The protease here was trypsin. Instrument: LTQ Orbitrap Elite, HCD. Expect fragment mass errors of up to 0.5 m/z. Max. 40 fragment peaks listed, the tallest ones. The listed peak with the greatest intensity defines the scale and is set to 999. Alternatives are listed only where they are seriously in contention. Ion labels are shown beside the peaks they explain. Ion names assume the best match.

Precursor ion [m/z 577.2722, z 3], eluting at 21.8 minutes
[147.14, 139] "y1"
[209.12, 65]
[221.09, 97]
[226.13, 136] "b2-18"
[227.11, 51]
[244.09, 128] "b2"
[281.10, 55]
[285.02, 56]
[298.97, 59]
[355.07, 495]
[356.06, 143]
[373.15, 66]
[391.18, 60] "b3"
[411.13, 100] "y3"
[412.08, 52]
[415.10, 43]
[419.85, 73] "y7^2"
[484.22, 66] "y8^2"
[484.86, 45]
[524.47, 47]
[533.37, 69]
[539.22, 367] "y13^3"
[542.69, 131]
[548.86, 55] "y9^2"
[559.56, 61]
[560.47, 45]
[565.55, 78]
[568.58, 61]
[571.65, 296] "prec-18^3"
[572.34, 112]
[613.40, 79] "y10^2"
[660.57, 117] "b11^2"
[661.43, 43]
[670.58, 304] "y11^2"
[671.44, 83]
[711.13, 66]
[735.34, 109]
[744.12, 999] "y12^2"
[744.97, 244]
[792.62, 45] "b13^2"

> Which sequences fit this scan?
#1 DKFNEEEGVRDTYK (prob. 99%)

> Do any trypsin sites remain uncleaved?
2: after K2 and R10.

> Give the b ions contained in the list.
b2, b3, b11 and b13.

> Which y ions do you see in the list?
y1, y3, y7, y8, y9, y10, y11, y12 and y13.

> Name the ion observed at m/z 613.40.
The m/z 613.40 peak is y10^2, meaning the last 10 residues (EEEGVRDTYK), charge 2+.